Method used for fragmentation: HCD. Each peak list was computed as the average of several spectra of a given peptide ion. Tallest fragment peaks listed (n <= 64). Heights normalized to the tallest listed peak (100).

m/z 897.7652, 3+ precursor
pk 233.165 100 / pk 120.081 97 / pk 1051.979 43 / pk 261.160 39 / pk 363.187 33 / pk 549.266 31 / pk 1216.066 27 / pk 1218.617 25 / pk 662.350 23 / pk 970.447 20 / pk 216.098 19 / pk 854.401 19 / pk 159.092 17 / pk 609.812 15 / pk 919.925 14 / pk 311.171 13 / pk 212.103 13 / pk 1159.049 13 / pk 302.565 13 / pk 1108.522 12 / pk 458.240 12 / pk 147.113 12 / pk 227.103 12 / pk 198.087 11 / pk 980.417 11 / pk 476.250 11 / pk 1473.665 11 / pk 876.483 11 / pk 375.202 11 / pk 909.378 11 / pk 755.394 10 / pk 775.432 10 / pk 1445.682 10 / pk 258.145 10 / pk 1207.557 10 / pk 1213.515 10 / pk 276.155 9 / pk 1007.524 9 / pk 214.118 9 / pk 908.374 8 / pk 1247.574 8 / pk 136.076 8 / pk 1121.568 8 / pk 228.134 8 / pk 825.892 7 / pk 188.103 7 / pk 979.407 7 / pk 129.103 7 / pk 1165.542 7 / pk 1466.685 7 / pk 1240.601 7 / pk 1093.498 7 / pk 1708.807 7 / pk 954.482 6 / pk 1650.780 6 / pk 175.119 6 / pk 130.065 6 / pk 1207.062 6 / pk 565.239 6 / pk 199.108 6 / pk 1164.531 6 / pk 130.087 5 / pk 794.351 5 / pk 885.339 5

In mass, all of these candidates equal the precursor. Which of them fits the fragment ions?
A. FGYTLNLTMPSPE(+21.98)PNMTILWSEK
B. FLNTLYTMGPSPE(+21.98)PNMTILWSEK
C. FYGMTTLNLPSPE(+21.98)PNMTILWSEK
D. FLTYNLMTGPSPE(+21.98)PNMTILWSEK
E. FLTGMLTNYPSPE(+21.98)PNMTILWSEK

B
The counts of b and y ions that match are 15 for A, 25 for B, 15 for C, 20 for D and 18 for E.

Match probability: 99%
Ions assigned: F immonium = 120.08; y1-H2O = 129.10; y1-NH3 = 130.09; Y immonium = 136.08; y1 = 147.11; W immonium = 159.09; internal NT-CO = 188.10; internal NT-H2O = 198.09; internal PN = 212.10; internal NT = 216.10; internal LN = 228.13; a2 = 233.17; y2-H2O = 258.15; b2 = 261.16; y2 = 276.16; y3 = 363.19; b3 = 375.20; b4-H2O = 458.24; b4 = 476.25; y4 = 549.27; y10++ = 609.81; y5 = 662.35; y6 = 775.43; y14++ = 825.89; y15++ = 854.40; y7 = 876.48; y16++ = 919.93; y17++ = 970.45; y8 = 1007.52; y18++ = 1051.98; y19++ = 1108.52; y9 = 1121.57; y20++ = 1159.05; y21-H2O++ = 1207.06; y21-H2O++ 13C = 1207.56; y21++ = 1216.07; y10 = 1218.62; a13 = 1445.68; y12 = 1466.69; b13 = 1473.67; y14 = 1650.78